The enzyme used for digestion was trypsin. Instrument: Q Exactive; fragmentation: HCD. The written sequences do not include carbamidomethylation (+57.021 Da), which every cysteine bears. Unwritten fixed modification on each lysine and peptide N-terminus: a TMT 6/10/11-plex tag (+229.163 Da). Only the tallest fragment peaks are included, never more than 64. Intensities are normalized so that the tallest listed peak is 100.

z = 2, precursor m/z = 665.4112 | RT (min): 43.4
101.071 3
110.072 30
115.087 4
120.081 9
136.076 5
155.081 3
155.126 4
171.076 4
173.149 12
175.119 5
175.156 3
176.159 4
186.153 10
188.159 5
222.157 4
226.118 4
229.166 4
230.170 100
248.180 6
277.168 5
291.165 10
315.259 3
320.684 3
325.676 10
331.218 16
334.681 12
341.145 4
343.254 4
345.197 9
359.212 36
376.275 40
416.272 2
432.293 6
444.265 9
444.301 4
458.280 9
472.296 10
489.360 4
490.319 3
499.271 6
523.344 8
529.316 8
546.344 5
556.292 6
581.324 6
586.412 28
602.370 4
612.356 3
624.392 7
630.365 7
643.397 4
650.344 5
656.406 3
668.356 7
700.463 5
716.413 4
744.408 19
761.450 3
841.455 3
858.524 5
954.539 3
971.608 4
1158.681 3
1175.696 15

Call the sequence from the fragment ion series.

Precursor at m/z 665.4112 and 2+, hence neutral mass 1328.808 Da.

y fragments, read from the C-terminus, starting with one water and one proton (19.018):
y1 376.275: +357.257 = K(+229.16)
y2 489.360: +113.085 = L/I
y3 586.412: +97.052 = P
y(n) 858.524: +272.112 = a gap (residues unknown)
y(n) 971.608: +113.084 = L/I
From the last y ion to the whole peptide (MH+): 358.21 = E with the terminal +229.16

b series read N-terminus first; origin at a proton (1.007):
b1 359.212: +358.205 = E with the terminal +229.16
b2 472.296: +113.084 = L/I
b3 529.316: +57.020 = G
b4 630.365: +101.049 = T
b5 744.408: +114.043 = N
b6 841.455: +97.047 = P
b7 954.539: +113.084 = L/I
From the last b ion up to MH+ less water: 357.27 = K(+229.16)

This spectrum was matched to ELGTNPLK, which has a computed mass of 1328.807 Da. The masses do not tell L from I, so that choice is not read from the ladders.

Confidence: 99%
What each peak is: 230.170 intact tag, 331.218 a1, 359.212 b1, 376.275 y1, 444.301 a2, 472.296 b2, 489.360 y2, 529.316 b3, 586.412 y3, 602.370 a4, 612.356 b4-H2O, 630.365 b4, 656.406 p-H2O++, 716.413 a5, 744.408 b5, 841.455 b6, 858.524 y6, 954.539 b7, 971.608 y7